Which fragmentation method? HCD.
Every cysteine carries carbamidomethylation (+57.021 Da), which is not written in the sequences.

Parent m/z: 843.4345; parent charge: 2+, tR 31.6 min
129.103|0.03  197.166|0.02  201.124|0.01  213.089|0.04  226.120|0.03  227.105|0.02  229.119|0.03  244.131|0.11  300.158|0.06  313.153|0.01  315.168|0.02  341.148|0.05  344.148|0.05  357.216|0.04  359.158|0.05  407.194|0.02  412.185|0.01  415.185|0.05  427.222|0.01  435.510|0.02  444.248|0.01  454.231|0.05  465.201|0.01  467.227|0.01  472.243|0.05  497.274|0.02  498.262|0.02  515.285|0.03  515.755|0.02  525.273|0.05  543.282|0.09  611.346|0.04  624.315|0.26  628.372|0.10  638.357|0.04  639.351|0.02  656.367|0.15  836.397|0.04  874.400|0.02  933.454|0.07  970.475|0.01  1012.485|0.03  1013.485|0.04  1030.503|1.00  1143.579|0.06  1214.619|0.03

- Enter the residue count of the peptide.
  16 residues in total.

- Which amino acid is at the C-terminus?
  Arginine, R.

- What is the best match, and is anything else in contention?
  {"KDDLAIPPPDYGAASR": "secure, 99%"}

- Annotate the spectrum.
  int DL-CO (201.124) | int PD (213.089) | b(2)-H2O (226.120) | b(2)-NH3 (227.105) | int DL (229.119) | b(2) (244.131) | int DLA (300.158) | b(3)-H2O (341.148) | int DDL (344.148) | b(3) (359.158) | int PPPD (407.194) | int DDLA (415.185) | a(4) (444.248) | b(4)-H2O (454.231) | y(9)(2+) (467.227) | b(4) (472.243) | a(5) (515.285) | y(10)(2+) (515.755) | b(5)-H2O (525.273) | b(5) (543.282) | y(6) (624.315) | a(6) (628.372) | b(6)-H2O (638.357) | b(6) (656.367) | y(8) (836.397) | y(9) (933.454) | y(10)-H2O (1012.485) | y(10)-NH3 (1013.485) | y(10) (1030.503) | y(11) (1143.579) | y(12) (1214.619)

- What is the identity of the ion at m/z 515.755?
  That peak, m/z 515.755, is y(10)(2+): the last 10 residues (PPPDYGAASR), charge 2+.

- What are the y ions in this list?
  y6, y8, y9, y10, y11 and y12.

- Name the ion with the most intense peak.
  m/z 1030.503 is due to y(10), that is, the last 10 residues (PPPDYGAASR), charge 1+.

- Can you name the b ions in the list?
  b2, b3, b4, b5 and b6.